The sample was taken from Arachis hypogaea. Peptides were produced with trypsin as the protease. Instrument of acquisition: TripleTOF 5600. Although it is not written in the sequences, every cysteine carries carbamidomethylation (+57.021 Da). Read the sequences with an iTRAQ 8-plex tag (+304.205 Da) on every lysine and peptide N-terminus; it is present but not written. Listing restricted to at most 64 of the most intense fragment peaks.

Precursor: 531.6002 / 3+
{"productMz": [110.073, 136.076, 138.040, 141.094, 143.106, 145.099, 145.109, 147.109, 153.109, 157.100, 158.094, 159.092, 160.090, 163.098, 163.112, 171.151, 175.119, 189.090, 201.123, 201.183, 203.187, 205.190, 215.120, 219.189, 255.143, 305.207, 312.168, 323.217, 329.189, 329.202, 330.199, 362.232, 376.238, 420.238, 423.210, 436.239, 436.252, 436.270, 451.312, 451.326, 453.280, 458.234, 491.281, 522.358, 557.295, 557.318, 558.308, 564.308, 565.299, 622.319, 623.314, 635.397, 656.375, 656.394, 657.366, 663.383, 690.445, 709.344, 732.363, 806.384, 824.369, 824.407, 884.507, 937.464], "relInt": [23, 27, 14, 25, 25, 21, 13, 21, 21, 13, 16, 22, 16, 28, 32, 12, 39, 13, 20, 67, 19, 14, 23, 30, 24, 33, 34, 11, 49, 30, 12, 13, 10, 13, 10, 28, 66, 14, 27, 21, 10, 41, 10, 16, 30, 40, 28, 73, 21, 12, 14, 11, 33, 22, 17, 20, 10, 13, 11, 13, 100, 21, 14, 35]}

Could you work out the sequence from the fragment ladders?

Since the precursor at m/z 531.6002 has charge 3+, its neutral mass is 1591.779 Da.

y ions in order from the C-terminus, measured from water plus a proton (19.018):
y1 175.119: +156.101 = R
y3 329.189: +154.070 = tentatively G + P, order unknown
y4 458.234: +129.045 = E
y5 557.295: +99.061 = V
y6 656.375: +99.080 = V
From the last y ion to the whole peptide (MH+): 936.41 = a gap (residues unknown)

Series: b; read from: N-terminus; start: a proton (1.007):
b1 436.252: +435.245 = M with the terminal +304.21
b2 565.299: +129.047 = E
b3 622.319: +57.020 = G
b4 709.344: +87.025 = S
b5 824.369: +115.025 = D
b6 937.464: +113.095 = L/I

Sequence with mass gaps: MEGSDLVVE<154.070>R. Mass does not tell L from I, so L stands for either.

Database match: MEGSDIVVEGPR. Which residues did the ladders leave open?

154.070: GP, 154.074 by calculation
The peptide's calculated mass is 1591.818 Da.

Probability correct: 99%
Ions assigned:
* 175.119 = y1
* 329.189 = y3
* 458.234 = y4
* 557.295 = y5
* 656.375 = y6
* 436.252 = b1
* 565.299 = b2
* 622.319 = b3
* 709.344 = b4
* 824.369 = b5
* 937.464 = b6
* 158.094 = y1-NH3
* 255.143 = y2-NH3
* 312.168 = y3-NH3